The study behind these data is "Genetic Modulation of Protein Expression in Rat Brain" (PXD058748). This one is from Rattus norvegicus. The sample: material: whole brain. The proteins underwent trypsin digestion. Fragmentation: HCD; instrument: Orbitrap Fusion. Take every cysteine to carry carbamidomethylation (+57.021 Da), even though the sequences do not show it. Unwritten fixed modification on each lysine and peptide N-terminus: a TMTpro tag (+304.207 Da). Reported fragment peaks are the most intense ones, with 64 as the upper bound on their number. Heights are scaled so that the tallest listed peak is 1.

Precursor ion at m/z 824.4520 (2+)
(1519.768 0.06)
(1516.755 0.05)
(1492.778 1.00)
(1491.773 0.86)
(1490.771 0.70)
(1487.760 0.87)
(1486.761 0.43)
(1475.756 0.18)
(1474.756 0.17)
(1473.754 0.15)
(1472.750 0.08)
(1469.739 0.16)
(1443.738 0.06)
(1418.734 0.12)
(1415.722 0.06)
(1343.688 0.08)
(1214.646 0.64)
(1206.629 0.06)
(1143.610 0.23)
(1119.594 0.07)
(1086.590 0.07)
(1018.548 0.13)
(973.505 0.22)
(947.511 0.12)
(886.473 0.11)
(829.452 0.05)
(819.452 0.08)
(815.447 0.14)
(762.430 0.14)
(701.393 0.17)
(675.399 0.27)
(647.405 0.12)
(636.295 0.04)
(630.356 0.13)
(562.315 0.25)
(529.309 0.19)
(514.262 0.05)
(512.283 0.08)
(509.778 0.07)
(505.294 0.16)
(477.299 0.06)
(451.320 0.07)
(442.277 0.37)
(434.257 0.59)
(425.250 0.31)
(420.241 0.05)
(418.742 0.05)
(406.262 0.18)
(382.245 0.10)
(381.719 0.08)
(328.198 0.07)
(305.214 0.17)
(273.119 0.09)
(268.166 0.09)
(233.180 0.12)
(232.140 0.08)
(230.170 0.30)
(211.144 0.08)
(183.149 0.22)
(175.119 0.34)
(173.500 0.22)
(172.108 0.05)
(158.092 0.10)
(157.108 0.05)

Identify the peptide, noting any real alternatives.
1. EAGLSGQATSPLGR	high, 99%

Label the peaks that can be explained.
y13 1214.646, b1 434.257, y4 442.277, y1 175.119, y4-NH3 425.250, b4 675.399, b3 562.315, y12 1143.610, int(PL-CO) 183.149, y10 973.505, y5 529.309, a1 406.262, y7 701.393, cleaved tag 305.214, b2 505.294, b5 762.430, precursor-H2O 2+ 815.447, y6 630.356, b8 1018.548, b7 947.511, a4 647.405, y9 886.473, y1-NH3 158.092, int(PLG) 268.166, int(SGQ) 273.119, int(PL) 211.144, y5-NH3 512.283, b6 819.452, y2 232.140, y3-NH3 328.198, b9 1119.594, y11 1086.590, a2 477.299, b10 1206.629, y8 829.452, y1-H2O 157.108

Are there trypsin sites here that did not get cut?
No missed sites.

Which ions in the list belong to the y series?
y1, y2, y4, y5, y6, y7, y8, y9, y10, y11, y12 and y13.